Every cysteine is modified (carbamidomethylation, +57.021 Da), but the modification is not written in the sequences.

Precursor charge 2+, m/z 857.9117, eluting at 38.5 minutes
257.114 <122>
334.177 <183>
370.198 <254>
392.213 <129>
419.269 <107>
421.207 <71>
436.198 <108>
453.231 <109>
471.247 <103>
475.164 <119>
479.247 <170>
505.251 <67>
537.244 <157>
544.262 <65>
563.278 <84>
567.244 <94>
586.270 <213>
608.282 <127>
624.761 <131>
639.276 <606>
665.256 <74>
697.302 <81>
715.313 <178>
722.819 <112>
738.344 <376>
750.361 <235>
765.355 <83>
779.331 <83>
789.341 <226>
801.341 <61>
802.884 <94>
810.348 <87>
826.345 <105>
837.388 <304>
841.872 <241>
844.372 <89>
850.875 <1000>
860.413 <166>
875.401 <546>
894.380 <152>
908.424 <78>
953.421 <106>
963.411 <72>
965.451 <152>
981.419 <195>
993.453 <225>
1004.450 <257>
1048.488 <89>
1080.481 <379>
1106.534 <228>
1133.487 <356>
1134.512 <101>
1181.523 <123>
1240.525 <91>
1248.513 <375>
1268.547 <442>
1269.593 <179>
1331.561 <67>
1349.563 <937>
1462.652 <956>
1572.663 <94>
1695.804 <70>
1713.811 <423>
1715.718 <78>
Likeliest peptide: IGYISTDGATQATCTR [almost certain]
Modifications: only the fixed ones
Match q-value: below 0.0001
Order taken from the database: I1-Y3, T10-Q11, C14-R16
Peak annotations: b3+ = 334.177 | y3+ = 436.198 | y4+ = 537.244 | y5+ = 608.282 | b7+ = 750.361 | y7+ = 837.388 | b9-H2O+ = 860.413 | y8+ = 908.424 | y9+ = 965.451 | y10+ = 1080.481 | y11+ = 1181.523 | y12+ = 1268.547

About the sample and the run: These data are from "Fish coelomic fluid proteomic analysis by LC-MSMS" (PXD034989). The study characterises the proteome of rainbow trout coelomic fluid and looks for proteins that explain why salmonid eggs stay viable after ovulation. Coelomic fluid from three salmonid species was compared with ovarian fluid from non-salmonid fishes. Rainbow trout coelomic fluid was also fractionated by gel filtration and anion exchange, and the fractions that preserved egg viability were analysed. enzyme=trypsin. The measurements were made on timsTOF Pro.